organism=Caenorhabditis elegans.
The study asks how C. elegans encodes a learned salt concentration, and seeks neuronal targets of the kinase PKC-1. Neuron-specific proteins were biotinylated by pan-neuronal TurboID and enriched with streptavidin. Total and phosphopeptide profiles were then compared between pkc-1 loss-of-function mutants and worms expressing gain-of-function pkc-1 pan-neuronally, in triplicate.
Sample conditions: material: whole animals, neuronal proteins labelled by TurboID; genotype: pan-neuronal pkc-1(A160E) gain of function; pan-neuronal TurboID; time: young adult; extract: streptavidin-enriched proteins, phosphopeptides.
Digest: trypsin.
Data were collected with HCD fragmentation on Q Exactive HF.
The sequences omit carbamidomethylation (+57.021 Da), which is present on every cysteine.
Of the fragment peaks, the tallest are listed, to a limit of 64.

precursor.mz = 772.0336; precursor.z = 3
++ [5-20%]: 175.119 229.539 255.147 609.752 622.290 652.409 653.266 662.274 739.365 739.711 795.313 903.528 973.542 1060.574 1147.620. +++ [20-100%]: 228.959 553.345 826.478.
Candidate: GRRS(ph)EEPSTSSSFSSVPLAPR
Certainty: 70%
Runners-up: GRRSEEPS(ph)TSSSFSSVPLAPR 5%; GRRSEEPSTS(ph)SSFSSVPLAPR 5%; GRRSEEPSTSS(ph)SFSSVPLAPR 5%
The fragments leave the site open.
Organism: Caenorhabditis elegans; Neutral mass: 2313.079 Da
Peaks accounted for, taking the likeliest candidate: 175.119 y(1) | 553.345 y(5) | 652.409 y(6) | 826.478 y(8) | 973.542 y(9) | 1060.574 y(10) | 1147.620 y(11) | 795.313 b(6) | 255.147 y(2)-NH3 | 622.290 b(12)-H3PO4²⁺ | 662.274 b(12)-H2O²⁺ | 739.365 p-H3PO4³⁺